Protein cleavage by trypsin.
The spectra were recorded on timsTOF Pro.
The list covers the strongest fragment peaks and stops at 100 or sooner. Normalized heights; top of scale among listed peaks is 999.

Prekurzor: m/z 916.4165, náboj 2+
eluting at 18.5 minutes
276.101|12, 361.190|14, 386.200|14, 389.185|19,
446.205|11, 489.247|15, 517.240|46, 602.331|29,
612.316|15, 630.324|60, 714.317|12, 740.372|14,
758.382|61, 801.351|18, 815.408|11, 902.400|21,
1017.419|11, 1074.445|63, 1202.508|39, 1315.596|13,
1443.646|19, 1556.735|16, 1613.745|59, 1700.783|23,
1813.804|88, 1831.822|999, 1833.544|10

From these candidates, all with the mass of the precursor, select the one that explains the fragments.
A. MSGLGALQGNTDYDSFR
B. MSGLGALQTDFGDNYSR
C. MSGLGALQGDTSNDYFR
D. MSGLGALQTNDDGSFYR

The answer is C. b and y ion matches: 15 for A, 13 for B, 18 for C and 13 for D.

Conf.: confident, 99%
Identified fragments:
* 276.101 = b3
* 361.190 = a4
* 389.185 = b4
* 446.205 = b5
* 489.247 = a6
* 517.240 = b6
* 602.331 = a7
* 612.316 = b7-H2O
* 630.324 = b7
* 714.317 = y5
* 740.372 = b8-H2O
* 758.382 = b8
* 801.351 = y6
* 815.408 = b9
* 902.400 = y7
* 1017.419 = y8
* 1074.445 = y9
* 1202.508 = y10
* 1315.596 = y11
* 1443.646 = y13
* 1556.735 = y14
* 1613.745 = y15
* 1700.783 = y16
* 1831.822 = parent